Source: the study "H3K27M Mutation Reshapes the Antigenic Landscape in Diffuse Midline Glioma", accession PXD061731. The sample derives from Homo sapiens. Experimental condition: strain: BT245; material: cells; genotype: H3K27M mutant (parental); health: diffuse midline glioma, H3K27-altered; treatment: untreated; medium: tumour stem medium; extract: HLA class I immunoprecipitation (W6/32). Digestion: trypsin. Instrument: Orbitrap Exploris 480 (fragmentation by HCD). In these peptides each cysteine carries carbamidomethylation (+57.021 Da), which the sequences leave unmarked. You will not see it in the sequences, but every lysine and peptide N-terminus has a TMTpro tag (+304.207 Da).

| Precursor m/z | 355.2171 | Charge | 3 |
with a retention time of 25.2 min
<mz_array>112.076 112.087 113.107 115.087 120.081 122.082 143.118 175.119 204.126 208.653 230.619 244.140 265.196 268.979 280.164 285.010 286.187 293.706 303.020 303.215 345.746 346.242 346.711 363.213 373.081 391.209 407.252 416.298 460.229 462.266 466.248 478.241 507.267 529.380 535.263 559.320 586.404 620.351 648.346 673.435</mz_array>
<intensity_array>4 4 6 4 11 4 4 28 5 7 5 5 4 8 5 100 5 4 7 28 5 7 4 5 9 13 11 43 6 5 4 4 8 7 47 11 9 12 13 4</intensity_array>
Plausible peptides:
1. ETLLAGR	speculative
Precursor neutral mass: 1062.629 Da
Peaks accounted for:
- imm(R-NH3), 112.087
- y1, 175.119